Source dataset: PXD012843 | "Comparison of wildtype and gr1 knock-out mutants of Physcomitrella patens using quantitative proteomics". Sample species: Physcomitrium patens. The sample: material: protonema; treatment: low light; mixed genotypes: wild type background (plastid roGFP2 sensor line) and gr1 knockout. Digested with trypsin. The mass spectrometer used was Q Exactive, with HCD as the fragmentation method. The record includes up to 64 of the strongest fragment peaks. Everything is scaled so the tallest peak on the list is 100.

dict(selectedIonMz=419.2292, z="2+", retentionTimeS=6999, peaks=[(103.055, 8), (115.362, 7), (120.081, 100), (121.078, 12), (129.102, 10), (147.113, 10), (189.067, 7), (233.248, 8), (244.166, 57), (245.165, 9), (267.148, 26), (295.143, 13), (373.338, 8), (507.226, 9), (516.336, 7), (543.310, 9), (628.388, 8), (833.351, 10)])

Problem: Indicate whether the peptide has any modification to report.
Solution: No modification to report.

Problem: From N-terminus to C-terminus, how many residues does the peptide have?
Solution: Number of residues: 7.

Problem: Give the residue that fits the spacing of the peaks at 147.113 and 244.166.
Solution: The spacing comes out at 97.053. That corresponds to proline (P), residue mass 97.053.

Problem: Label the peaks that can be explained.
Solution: 147.113 is y1 +K, 244.166 is y2 +P, 543.310 is y5 +ALD, 295.143 is b2 +FF, 129.102 is y1-H2O, 267.148 is a2, 120.081 is immonium F

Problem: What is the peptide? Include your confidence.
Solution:
* FFALDPK: probable